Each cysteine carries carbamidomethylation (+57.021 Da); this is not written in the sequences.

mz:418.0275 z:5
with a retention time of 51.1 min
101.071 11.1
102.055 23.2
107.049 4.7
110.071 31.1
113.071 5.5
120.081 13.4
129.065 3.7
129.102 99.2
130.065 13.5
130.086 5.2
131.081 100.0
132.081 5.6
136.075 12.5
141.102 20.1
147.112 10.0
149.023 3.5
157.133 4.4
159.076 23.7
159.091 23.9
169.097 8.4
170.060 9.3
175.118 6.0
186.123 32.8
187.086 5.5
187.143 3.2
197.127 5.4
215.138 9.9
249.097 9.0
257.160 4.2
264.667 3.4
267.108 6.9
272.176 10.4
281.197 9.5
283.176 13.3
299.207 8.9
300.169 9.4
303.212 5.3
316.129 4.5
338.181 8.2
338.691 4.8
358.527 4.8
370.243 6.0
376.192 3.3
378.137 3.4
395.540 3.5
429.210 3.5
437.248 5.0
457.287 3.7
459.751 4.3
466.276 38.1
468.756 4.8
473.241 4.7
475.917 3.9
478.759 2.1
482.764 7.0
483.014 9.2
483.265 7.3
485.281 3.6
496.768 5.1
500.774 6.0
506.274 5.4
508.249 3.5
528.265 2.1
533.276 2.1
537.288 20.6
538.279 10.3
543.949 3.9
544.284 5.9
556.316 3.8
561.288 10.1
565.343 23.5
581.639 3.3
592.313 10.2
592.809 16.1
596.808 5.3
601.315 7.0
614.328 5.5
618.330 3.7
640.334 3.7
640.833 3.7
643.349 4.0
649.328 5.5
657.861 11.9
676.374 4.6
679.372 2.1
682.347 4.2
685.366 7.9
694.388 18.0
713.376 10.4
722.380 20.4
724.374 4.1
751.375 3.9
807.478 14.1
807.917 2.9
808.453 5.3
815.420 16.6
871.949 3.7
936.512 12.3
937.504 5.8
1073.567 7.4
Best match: SAGKLWELQHEIEVYRK [0.99]
Modified residues: none
Formula: C95H148N26O27
Calculated monoisotopic mass: 2085.1007 Da
Explained intensity: 70%
Backbone bonds with an ion: 14 of 16
From protein: Fatty-acid amide hydrolase 1 (FAAH, O00519)
Location: 440-456
Organism: Homo sapiens
Residues whose order the peaks leave open: S1-A2, G3-K4
Identified fragments: 101.071 immonium Q; 102.055 immonium E; 110.071 immonium H; 129.065 int(AG); 129.102 y1-H2O; 130.086 y1-NH3; 131.081 a2; 136.075 immonium Y; 147.112 y1; 159.076 b2; 159.091 immonium W; 186.123 int(GK); 249.097 int(HE-H2O); 257.160 int(AGK); 267.108 int(HE); 272.176 int(LW-CO); 283.176 y4^2; 299.207 int(GKL); 300.169 int(LW); 303.212 y2; 316.129 int(WE); 338.691 y5-H2O^2; 358.527 y8^3; 370.243 int(AGKL); 429.210 int(LWE); 459.751 y7-H2O^2; 466.276 y3; 468.756 y7^2; 508.249 int(ELQH); 537.288 y8^2; 543.949 y12^3; 544.284 y12^3 M+1; 565.343 y4; 581.639 y13^3; 592.313 y9-H2O^2; 592.809 y9-NH3^2; 601.315 y9^2; 643.349 b6; 657.861 y10^2; 676.374 y5-H2O; 694.388 y5; 713.376 y11-H2O^2; 722.380 y11^2; 807.478 y6; 815.420 y12^2; 936.512 y7; 1073.567 y8

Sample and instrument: The biological material was derived from Homo sapiens. The sample: material: ejaculated spermatozoa. The proteins underwent trypsin digestion. Precursors were fragmented using HCD.